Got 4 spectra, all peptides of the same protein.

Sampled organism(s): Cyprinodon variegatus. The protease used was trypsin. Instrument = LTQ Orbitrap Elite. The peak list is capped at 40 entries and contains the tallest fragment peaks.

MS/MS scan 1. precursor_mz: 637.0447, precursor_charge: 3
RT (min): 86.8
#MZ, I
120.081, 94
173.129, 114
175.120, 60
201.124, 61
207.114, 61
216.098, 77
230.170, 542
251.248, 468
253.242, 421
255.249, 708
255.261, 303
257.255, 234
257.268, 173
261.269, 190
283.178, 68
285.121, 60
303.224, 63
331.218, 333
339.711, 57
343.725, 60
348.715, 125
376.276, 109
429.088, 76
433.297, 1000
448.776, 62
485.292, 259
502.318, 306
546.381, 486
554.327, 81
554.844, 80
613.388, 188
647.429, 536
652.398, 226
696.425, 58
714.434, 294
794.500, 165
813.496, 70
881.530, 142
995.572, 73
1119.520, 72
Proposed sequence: TPGK[TMT6plex]TVTNSFTIGK[TMT6plex]
Probability: 0.99
Identified fragments: 120.081 [Imm-F], 230.170 [tag ion], 348.715 [b5-H2O(2+)], 376.276 [y1], 433.297 [y2], 448.776 [b7-H2O(2+)], 546.381 [y3], 613.388 [b4], 647.429 [y4], 696.425 [b5-H2O], 714.434 [b5], 794.500 [y5], 813.496 [b6], 881.530 [y6], 995.572 [y7]

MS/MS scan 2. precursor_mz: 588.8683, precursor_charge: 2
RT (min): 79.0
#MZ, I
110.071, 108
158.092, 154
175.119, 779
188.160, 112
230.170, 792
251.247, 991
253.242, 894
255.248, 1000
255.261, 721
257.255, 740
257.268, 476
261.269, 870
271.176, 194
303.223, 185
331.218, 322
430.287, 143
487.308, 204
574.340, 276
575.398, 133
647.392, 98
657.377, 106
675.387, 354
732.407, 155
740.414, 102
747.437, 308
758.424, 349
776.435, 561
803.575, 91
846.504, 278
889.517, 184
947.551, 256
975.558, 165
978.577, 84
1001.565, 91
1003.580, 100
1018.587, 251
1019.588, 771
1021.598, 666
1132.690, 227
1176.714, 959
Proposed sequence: [TMT6plex]-TVGSTTLIR
Probability: 0.90
Identified fragments: 158.092 [y1-NH3], 175.119 [y1], 230.170 [tag ion], 271.176 [y2-NH3], 303.223 [a1], 331.218 [b1], 430.287 [b2], 487.308 [b3], 574.340 [b4], 647.392 [a5], 657.377 [b5-H2O], 675.387 [b5], 747.437 [y7], 758.424 [b6-H2O], 776.435 [b6], 846.504 [y8], 889.517 [b7], 1176.714 [prec]

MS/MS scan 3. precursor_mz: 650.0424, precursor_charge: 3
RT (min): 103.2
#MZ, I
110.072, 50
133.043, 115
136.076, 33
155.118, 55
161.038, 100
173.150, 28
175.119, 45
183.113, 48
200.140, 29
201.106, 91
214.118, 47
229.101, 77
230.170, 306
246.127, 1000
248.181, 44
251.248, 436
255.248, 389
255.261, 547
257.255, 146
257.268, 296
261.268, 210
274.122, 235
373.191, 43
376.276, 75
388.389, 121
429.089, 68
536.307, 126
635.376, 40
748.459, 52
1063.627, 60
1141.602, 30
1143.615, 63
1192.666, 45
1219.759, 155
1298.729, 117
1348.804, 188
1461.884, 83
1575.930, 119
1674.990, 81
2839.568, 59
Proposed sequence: C[Carbamidomethyl]IVNLEGGK[TMT6plex]LVC[Carbamidomethyl]K[TMT6plex]
Probability: 0.99
Identified fragments: 133.043 [a1], 230.170 [tag ion], 246.127 [a2], 274.122 [b2], 373.191 [b3], 376.276 [y1], 536.307 [y2], 635.376 [y3], 748.459 [y4], 1219.759 [y7], 1348.804 [y8], 1461.884 [y9], 1575.930 [y10], 1674.990 [y11]

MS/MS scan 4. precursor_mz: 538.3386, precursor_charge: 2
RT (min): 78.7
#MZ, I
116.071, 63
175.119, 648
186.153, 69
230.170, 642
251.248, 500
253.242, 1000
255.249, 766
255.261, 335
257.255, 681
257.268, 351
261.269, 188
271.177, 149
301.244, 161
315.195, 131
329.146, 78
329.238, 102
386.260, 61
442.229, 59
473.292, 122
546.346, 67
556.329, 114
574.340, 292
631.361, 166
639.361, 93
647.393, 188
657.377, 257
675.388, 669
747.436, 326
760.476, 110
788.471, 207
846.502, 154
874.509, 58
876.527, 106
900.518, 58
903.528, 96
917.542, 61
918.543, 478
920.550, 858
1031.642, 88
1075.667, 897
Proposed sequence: [TMT6plex]-VGSTTLIR
Probability: 0.99
Identified fragments: 175.119 [y1], 230.170 [tag ion], 271.177 [y2-NH3], 301.244 [a1], 329.238 [b1], 386.260 [b2], 473.292 [b3], 546.346 [a4], 556.329 [b4-H2O], 574.340 [b4], 647.393 [a5], 657.377 [b5-H2O], 675.388 [b5], 747.436 [y7], 760.476 [a6], 788.471 [b6], 1075.667 [prec]

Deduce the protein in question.
Fatty acid-binding protein, liver-type (A0A3Q2GN34).

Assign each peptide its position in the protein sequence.
TPGKTVTNSFTIGK (54-67), CIVNLEGGKLVCK (81-93), TVGSTTLIR (113-121), VGSTTLIR (114-121).

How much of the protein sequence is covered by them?
Coverage: 36 of 126 residues, 29%.